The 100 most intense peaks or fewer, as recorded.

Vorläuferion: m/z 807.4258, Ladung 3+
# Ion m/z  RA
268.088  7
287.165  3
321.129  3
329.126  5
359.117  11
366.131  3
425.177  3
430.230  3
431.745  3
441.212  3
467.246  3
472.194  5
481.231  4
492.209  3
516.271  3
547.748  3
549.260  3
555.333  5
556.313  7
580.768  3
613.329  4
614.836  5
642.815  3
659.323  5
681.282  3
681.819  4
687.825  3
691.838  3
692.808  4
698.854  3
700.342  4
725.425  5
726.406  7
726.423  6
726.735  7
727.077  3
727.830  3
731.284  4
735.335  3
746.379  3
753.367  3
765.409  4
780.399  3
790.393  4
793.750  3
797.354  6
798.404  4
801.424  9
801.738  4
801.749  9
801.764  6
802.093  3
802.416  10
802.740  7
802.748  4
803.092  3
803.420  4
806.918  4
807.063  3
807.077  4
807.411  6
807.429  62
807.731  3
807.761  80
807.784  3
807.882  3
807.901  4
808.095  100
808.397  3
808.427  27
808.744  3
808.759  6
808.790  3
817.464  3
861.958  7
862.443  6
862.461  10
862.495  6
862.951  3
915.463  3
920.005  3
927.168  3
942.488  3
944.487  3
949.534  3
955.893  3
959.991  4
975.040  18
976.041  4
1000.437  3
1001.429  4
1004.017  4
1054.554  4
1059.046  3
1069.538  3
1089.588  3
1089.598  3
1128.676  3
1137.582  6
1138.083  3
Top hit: EDNLLIPRDEYLSHGIHIGTK
Confidence: very strong, 98%
Calculated monoisotopic mass: 2419.2496 Da
Share of listed intensity explained: 36%
Protein: Small ribosomal subunit protein uS2 (rps2, A0ABY6I038)
Location: 34-54
Neutral mass: 2419.256 Da
Residues whose order the peaks leave open: E1-N3, P7-E10, Y11-L12, G15-I16, H17-T20
Annotated peaks:
ion	m/z
y5	555.333
y7 +GI	725.425
y8 +H	862.495
y8²⁺	431.745
y9 +S	949.534
y11²⁺ +YL	613.329
y15²⁺	861.958
y17²⁺ +LI	975.040
b3 +EDN	359.117
b20²⁺	1137.582
p-H2O³⁺	801.424
p-NH3³⁺	801.749
p³⁺	807.429
p-H2O³⁺+i	801.764
p-H2O³⁺+2i	802.093
p³⁺+i	807.761
y15²⁺+i	862.461
b20²⁺+i	1138.083

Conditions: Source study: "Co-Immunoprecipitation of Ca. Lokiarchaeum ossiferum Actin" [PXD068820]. The sample derives from Candidatus Lokiarchaeum ossiferum. The sample: material: formaldehyde-crosslinked cell lysate; treatment: IgG beads (control); extract: immunoprecipitation, on-bead digest. Digestion: trypsin. Run on timsTOF HT.